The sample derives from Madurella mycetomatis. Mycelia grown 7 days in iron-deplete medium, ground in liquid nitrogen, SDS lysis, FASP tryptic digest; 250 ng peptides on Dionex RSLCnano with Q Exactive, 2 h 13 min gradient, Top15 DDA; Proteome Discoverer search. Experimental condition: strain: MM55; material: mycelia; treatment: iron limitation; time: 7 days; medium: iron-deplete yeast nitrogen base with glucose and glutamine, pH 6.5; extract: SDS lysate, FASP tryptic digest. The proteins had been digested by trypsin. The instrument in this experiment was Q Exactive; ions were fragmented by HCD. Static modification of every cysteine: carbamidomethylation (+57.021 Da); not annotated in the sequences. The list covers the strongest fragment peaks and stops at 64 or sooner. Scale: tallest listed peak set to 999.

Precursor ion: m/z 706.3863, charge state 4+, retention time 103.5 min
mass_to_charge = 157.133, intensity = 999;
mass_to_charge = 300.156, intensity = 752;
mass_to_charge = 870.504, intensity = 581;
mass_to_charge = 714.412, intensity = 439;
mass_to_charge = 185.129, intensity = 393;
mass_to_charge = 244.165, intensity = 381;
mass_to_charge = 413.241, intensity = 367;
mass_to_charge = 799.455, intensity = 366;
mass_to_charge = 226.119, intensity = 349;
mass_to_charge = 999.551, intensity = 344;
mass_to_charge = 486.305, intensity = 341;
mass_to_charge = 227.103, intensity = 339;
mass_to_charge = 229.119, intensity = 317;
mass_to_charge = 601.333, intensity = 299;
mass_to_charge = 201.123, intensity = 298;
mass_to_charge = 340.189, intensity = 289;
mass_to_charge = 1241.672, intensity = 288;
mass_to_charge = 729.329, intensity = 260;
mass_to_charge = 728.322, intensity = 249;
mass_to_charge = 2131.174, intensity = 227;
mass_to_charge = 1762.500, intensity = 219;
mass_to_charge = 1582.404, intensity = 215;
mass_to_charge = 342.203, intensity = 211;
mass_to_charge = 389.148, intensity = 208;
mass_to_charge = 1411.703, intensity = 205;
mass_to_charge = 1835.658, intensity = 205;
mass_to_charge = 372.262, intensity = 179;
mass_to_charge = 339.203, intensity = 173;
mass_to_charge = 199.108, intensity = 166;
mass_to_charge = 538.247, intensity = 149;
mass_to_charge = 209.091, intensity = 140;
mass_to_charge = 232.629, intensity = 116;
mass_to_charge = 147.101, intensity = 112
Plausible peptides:
#1 ALDLIDKLTPEIMQEIEGVLDNKPK: 90%
Modified residues: none | Monoisotopic mass: 2821.5147 Da | Precursor mass error: +0.5 ppm | Bond coverage: 11 of 24 | Protein match: Voltage-gated potassium channel subunit beta (MMYC01_203403, A0A175WAC4) | Residues: 320-344 | Observed mass: 2821.516 Da | Order not shown by the fragments: A1-L2, I5-Q14, E15-I16, G18-V19, P24-K25
Ion assignments:
mass_to_charge = 157.133, intensity = 999, label = a2;
mass_to_charge = 300.156, intensity = 752, label = b3;
mass_to_charge = 870.504, intensity = 581, label = y8;
mass_to_charge = 714.412, intensity = 439, label = y6;
mass_to_charge = 185.129, intensity = 393, label = b2;
mass_to_charge = 244.165, intensity = 381, label = y2;
mass_to_charge = 413.241, intensity = 367, label = b4;
mass_to_charge = 799.455, intensity = 366, label = ?;
mass_to_charge = 226.119, intensity = 349, label = ?;
mass_to_charge = 999.551, intensity = 344, label = y9;
mass_to_charge = 486.305, intensity = 341, label = y4;
mass_to_charge = 227.103, intensity = 339, label = internal PE;
mass_to_charge = 229.119, intensity = 317, label = internal LD;
mass_to_charge = 601.333, intensity = 299, label = y5;
mass_to_charge = 201.123, intensity = 298, label = internal LD-CO;
mass_to_charge = 340.189, intensity = 289, label = internal PEI;
mass_to_charge = 1241.672, intensity = 288, label = y11;
mass_to_charge = 729.329, intensity = 260, label = ?;
mass_to_charge = 728.322, intensity = 249, label = ?;
mass_to_charge = 2131.174, intensity = 227, label = ?;
mass_to_charge = 1762.500, intensity = 219, label = ?;
mass_to_charge = 1582.404, intensity = 215, label = ?;
mass_to_charge = 342.203, intensity = 211, label = internal LDL;
mass_to_charge = 389.148, intensity = 208, label = internal MQE;
mass_to_charge = 1411.703, intensity = 205, label = ?;
mass_to_charge = 1835.658, intensity = 205, label = ?;
mass_to_charge = 372.262, intensity = 179, label = y3;
mass_to_charge = 339.203, intensity = 173, label = ?;
mass_to_charge = 199.108, intensity = 166, label = internal TP;
mass_to_charge = 538.247, intensity = 149, label = ?;
mass_to_charge = 209.091, intensity = 140, label = internal PE-H2O;
mass_to_charge = 232.629, intensity = 116, label = ?;
mass_to_charge = 147.101, intensity = 112, label = ?